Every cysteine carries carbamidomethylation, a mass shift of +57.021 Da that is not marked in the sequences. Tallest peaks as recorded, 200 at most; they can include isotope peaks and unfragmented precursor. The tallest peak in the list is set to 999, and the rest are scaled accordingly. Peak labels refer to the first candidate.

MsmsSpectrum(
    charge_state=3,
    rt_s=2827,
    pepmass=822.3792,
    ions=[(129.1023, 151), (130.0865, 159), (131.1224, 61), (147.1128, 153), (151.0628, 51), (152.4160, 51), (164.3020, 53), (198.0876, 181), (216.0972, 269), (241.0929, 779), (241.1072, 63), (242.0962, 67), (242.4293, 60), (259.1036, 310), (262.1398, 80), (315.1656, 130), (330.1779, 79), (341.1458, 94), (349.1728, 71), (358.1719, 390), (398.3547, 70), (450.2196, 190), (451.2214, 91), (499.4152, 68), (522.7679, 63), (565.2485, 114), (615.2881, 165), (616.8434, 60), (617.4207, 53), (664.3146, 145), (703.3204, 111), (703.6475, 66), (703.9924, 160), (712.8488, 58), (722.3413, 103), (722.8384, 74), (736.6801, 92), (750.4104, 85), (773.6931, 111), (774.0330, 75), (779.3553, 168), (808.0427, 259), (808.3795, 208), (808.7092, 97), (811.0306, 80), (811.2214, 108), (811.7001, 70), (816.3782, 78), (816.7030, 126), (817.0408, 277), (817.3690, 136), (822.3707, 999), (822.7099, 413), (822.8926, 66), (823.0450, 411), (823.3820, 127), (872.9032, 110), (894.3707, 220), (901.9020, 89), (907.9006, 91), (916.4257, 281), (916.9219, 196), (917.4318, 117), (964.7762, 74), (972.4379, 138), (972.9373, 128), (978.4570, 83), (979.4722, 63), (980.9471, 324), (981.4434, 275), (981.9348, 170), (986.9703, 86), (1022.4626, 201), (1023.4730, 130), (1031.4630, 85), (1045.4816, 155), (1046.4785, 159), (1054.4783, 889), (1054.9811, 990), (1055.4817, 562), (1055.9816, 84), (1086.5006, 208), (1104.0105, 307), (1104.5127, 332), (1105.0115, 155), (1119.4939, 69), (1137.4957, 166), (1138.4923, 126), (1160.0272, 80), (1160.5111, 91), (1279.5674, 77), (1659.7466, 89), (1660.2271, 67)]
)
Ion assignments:
y1-H2O 129.1023
y1-NH3 130.0865
y1 147.1128
b2-H2O 241.0929
b2-H2O 13C 242.0962
b2 259.1036
y2 262.1398
a3 330.1779
b3-NH3 341.1458
y3 349.1728
b3 358.1719
y4 450.2196
y4 13C 451.2214
y5 565.2485
b10++ 615.2881
y6 664.3146
y18+++ 703.3204
b12++ 722.3413
b12++ 13C 722.8384
p-H2O+++ 816.3782
y15++ 872.9032
y8 894.3707
y16-NH3++ 907.9006
y16++ 916.4257
y16++ 13C 916.9219
y16++ 13C2 917.4318
y17-NH3++ 972.4379
y17-NH3++ 13C 972.9373
b8 978.4570
y17++ 980.9471
y17++ 13C 981.4434
y9 1022.4626
y9 13C 1023.4730
y18-H2O++ 1045.4816
y18++ 1054.4783
y18++ 13C 1054.9811
y18++ 13C2 1055.4817
y18++ 13C3 1055.9816
y19++ 1104.0105
y19++ 13C 1104.5127
y19++ 13C2 1105.0115
y10-H2O 1119.4939
y10 1137.4957
y10 13C 1138.4923
Sequence: [Carbamyl]-SQVFESTRHNVDKDDVDTSDK
Probability: 0.90
Mods: carbamylation on the N-terminus; Theoretical neutral mass: 2464.1102 Da; Precursor error: +2.2 ppm; Bond coverage: 16 of 20; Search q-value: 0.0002; From protein: Ankyrin repeat domain-containing protein 17 isoform X1 (LOC113496677, A0A7E5VUF2); Species: Trichoplusia ni; Measured neutral mass: 2464.116 Da

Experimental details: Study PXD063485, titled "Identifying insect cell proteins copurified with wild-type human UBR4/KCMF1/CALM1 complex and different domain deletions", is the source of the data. Organism of origin: Trichoplusia ni. Sample details: strain: High Five cells; material: purified recombinant human UBR4/KCMF1/CALM1 complex with copurified insect proteins; extract: HisTrap affinity and size-exclusion purification. Protein cleavage by trypsin. These are HCD spectra acquired on Orbitrap Exploris 480.